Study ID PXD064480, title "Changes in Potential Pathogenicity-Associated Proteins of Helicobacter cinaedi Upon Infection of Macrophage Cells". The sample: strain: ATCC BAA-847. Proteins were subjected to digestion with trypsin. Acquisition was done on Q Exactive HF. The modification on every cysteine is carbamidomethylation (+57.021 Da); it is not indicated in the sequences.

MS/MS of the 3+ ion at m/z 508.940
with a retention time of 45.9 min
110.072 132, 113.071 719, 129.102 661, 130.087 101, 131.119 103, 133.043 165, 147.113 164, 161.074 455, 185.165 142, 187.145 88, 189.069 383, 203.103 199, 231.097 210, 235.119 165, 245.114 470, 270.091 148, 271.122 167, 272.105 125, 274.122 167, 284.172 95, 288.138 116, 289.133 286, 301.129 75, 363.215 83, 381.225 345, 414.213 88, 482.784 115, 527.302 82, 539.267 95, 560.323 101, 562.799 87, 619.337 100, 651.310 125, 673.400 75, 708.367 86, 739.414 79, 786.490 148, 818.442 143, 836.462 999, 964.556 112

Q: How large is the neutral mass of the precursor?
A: That works out to 1523.798 Da: (m/z − 1.00728) × 3.

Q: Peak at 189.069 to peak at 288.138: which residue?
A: The gap equals 99.069 and corresponds to valine (V), which has a residue mass of 99.068.

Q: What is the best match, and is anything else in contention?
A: GMVLCKPGSITPHK
Estimated probability: 99%

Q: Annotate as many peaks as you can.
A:
110.072,imm(H)
129.102,y1-H2O
130.087,y1-NH3
133.043,imm(C(cam))
147.113,y1
161.074,a2
189.069,b2
235.119,internal PH
274.122,internal LC
284.172,y2
288.138,b3
289.133,internal CK
363.215,y3-H2O
381.225,y3
482.784,y9²⁺
562.799,y10²⁺
619.337,y11²⁺
739.414,y7
836.462,y8
964.556,y9

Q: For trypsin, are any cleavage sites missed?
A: Count: 0.